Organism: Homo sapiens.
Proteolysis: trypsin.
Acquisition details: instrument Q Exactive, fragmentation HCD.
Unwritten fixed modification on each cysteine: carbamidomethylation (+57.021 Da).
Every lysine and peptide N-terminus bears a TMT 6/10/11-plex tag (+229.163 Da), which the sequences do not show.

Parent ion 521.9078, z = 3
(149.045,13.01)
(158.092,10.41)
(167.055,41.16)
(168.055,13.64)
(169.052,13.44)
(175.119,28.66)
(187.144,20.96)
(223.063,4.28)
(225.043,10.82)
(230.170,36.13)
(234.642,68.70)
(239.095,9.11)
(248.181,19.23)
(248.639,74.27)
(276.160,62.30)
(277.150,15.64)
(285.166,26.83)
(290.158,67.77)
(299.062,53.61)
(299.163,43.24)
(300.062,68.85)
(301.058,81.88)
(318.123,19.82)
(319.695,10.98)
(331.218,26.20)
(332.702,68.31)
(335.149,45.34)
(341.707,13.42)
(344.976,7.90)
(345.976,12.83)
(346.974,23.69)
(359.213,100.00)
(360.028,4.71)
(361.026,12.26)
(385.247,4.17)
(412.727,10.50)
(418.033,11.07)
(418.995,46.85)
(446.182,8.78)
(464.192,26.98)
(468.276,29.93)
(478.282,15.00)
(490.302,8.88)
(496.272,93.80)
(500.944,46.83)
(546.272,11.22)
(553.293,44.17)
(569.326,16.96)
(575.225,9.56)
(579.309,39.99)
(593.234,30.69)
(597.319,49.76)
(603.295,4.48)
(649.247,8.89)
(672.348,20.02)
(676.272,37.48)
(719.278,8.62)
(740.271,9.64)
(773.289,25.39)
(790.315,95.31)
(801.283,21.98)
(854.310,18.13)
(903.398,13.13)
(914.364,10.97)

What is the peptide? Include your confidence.
EHTINM[Oxidation]EECR
Reliability: 0.99

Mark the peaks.
359.21 -> b1, 790.32 -> y6-CH4SO, 496.27 -> b2, 248.64 -> b2²⁺, 290.16 -> b3-H2O²⁺, 597.32 -> b3, 335.15 -> y2, 299.16 -> b3²⁺, 579.31 -> b3-H2O, 676.27 -> y5-CH4SO, 230.17 -> whole tag, 593.23 -> y4, 468.28 -> a2, 175.12 -> y1, 464.19 -> y3, 331.22 -> a1, 318.12 -> y2-NH3, 854.31 -> y6, 569.33 -> a3, 903.40 -> y7-CH4SO, 412.73 -> b5²⁺, 158.09 -> y1-NH3, 740.27 -> y5, 575.23 -> y4-H2O, 446.18 -> y3-H2O

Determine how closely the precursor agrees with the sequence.
The m/z calculates to 521.9079, so the error is -0.3 ppm.

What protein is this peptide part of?
Interferon-induced 35 kDa protein (IFI35, P80217), residues 99 to 108.

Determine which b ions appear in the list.
b1, b2, b3 and b5.

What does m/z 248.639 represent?
The ion b2²⁺ gives the peak at m/z 248.639; it corresponds to the first 2 residues (EH), charge 2+.